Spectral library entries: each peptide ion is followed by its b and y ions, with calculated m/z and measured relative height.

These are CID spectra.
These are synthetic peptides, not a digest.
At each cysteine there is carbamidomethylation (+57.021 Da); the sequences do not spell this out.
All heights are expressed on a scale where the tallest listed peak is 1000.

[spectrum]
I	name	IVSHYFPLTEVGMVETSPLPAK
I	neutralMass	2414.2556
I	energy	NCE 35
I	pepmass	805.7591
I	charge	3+
Product m/z;Abund;annotation
315.20;230;y3
525.34;270;y5
536.79;20;y10(2+)
565.30;20;y11(2+)
594.31;60;b10(2+)
612.37;300;y6
614.83;40;y12(2+)
643.84;70;b11(2+)
672.35;120;b12(2+)
713.42;160;y7
729.88;10;y14(2+)
737.87;190;b13(2+)
747.38;40;b6
786.42;20;y15(2+)
787.41;370;b14(2+)
834.95;30;y16(2+)
842.46;250;y8
844.44;20;b7
851.93;140;b15(2+)
902.45;330;b16(2+)
941.53;110;y9
945.97;310;b17(2+)
957.52;20;b8
994.50;30;b18(2+)
1051.04;1000;b19(2+)
1058.57;120;b9
1072.57;30;y10
1099.56;20;b20(2+)
1129.59;90;y11
1135.08;310;b21(2+)
1187.61;30;b10
1286.68;20;b11
1474.74;10;b13

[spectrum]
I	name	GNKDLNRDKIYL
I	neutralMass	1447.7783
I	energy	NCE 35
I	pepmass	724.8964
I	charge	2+
Product m/z;Abund;annotation
295.17;30;y2
300.17;10;b3
415.19;40;b4
457.23;20;b8(2+)
517.80;10;y8(2+)
521.28;310;b9(2+)
528.28;30;b5
536.34;90;y4
575.32;50;y9(2+)
577.82;840;b10(2+)
639.36;100;y10(2+)
642.32;70;b6
651.37;60;y5
659.35;1000;b11(2+)
696.39;60;y11(2+)
798.42;30;b7
807.47;20;y6
913.45;120;b8
921.52;40;y7
1034.60;80;y8
1041.54;130;b9
1149.63;90;y9
1154.63;110;b10

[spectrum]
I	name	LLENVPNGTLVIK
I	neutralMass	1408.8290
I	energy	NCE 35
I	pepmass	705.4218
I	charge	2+
Product m/z;Abund;annotation
227.18;10;b2
260.20;10;y2
356.22;20;b3
421.26;30;y8(2+)
470.26;20;b4
569.33;320;b5
592.34;50;y11(2+)
630.42;10;y6
648.88;20;y12(2+)
744.46;10;y7
841.51;1000;y8
940.58;50;y9
1054.63;80;y10
1150.65;30;b11
1183.67;50;y11
1263.73;30;b12

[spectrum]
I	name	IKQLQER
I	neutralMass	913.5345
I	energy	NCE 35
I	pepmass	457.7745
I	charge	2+
Product m/z;Abund;annotation
175.12;50;y1
242.19;330;b2
401.23;180;y6(2+)
673.36;1000;y5
740.43;20;b6
801.46;40;y6

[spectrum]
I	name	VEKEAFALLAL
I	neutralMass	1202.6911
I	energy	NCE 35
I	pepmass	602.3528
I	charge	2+
Product m/z;Abund;annotation
203.14;110;y2
229.12;30;b2
316.22;120;y3
357.21;30;b3
429.31;110;y4
444.74;80;b8(2+)
486.26;30;b4
488.30;20;y9(2+)
500.34;110;y5
501.29;490;b9(2+)
536.81;1000;b10(2+)
552.82;20;y10(2+)
557.29;140;b5
647.41;80;y6
704.36;180;b6
775.40;230;b7
847.49;30;y8
888.48;400;b8
975.59;110;y9
1001.57;430;b9
1072.60;100;b10

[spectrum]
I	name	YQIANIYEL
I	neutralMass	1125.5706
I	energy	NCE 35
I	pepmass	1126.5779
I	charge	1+
Product m/z;Abund;annotation
405.21;50;b3
424.21;30;y3
476.25;30;b4
537.29;10;y4
590.29;130;b5
651.33;80;y5
703.38;830;b6
722.37;90;y6
835.46;140;y7
866.44;550;b7
963.51;20;y8
995.48;1000;b8

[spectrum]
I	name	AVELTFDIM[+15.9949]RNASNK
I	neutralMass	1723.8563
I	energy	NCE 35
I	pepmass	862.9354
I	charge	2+
Product m/z;Abund;annotation
348.19;167;y3
514.29;167;b5
656.82;167;y11(2+)
689.37;500;y6
713.36;667;y12(2+)
776.38;500;b7
777.88;333;y13(2+)
836.40;333;y7
949.49;1000;y8
1064.52;500;y9
1211.58;500;y10
1312.63;333;y11
1377.68;500;b12
1464.72;333;b13
1578.76;167;b14

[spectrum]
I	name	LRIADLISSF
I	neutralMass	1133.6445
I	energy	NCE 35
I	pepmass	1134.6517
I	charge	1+
Product m/z;Abund;annotation
383.28;20;b3
454.31;40;b4
569.34;1000;b5
682.42;90;b6
752.38;20;y7
795.51;70;b7
865.47;20;y8
882.54;50;b8
969.57;170;b9
1021.57;20;y9

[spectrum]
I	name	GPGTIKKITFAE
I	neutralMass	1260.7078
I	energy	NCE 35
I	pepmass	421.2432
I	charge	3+
Product m/z;Abund;annotation
148.06;230;y1
155.08;60;b2
212.10;20;b3
219.10;70;y2
277.67;20;b6(2+)
313.15;30;b4
341.72;10;b7(2+)
354.70;10;y6(2+)
366.17;90;y3
398.26;70;b8(2+)
426.23;30;b5
448.78;70;b9(2+)
467.21;30;y4
475.29;30;y8(2+)
522.32;210;b10(2+)
525.81;30;y9(2+)
554.33;560;b6
557.83;1000;b11(2+)
602.85;20;y11(2+)
708.39;10;y6
795.51;10;b8

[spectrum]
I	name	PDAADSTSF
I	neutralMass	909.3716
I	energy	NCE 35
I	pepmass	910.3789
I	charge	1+
Product m/z;Abund;annotation
284.12;110;b3
354.17;20;y3
355.16;130;b4
470.19;1000;b5
556.22;20;y5
557.22;330;b6
627.26;20;y6
658.27;240;b7
698.30;30;y7
745.30;380;b8

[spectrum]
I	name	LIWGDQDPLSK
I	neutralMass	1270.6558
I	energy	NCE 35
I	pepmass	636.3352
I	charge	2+
Product m/z;Abund;annotation
227.18;50;b2
234.14;20;y2
413.25;30;b3
444.28;110;y4
470.28;40;b4
523.25;1000;y9(2+)
559.31;40;y5
579.79;40;y10(2+)
585.30;40;b5
687.37;40;y6
713.36;20;b6
802.39;60;y7
828.39;80;b7
859.42;180;y8
1038.53;30;b9
1045.49;360;y9
1125.56;20;b10

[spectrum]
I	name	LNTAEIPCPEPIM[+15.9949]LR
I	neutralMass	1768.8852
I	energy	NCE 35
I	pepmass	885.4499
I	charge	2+
Product m/z;Abund;annotation
529.26;60;b5
564.78;30;y9(2+)
621.32;20;y10(2+)
642.35;150;b6
645.38;80;y5
739.40;10;b7
771.89;20;y13(2+)
871.47;100;y7
899.43;10;b8
1031.50;20;y8
1125.52;30;b10
1128.55;1000;y9
1241.64;70;y10
1370.68;20;y11